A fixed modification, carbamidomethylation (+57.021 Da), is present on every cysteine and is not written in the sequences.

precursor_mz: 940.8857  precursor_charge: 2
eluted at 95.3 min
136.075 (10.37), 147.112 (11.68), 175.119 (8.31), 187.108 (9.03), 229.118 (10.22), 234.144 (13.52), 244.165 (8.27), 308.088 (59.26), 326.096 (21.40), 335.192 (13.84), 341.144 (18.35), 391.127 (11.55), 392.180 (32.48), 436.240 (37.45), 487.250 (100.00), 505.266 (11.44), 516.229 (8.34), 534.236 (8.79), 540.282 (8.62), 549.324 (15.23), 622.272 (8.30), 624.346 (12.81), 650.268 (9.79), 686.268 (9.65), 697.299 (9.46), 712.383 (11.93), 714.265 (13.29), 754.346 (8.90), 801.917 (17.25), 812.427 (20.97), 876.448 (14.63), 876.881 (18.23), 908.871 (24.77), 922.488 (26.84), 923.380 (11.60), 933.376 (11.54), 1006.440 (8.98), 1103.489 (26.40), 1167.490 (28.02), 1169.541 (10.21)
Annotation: y1+ +K 147.112 | y2+ +S 234.144 | y8+ 933.376 | y10+ +PH 1167.490 | b3+ +DM[+15.9949]Q 391.127 | b5+ +WH 714.265 | y9-CH4SO+ 1006.440 | y10-CH4SO+ 1103.489 | b5-CH4SO+ 650.268 | a5+ 686.268 | immonium Y 136.075
Rank 1: DM[+15.9949]QWHPHGCYTM[+15.9949]ASK
P(correct): 90%
Modifications: oxidation on M2 and oxidation on M12
Formula: C79H113N23O25S3
Calculated monoisotopic mass: 1879.7440 Da
Explained intensity: 21%
Bond coverage: 5 of 14
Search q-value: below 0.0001
Species: Danio rerio
Measured neutral mass: 1879.757 Da

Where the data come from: Organism: Danio rerio. Sample conditions: material: whole brain homogenate. Proteolysis was carried out with trypsin. Spectra were acquired on Q Exactive.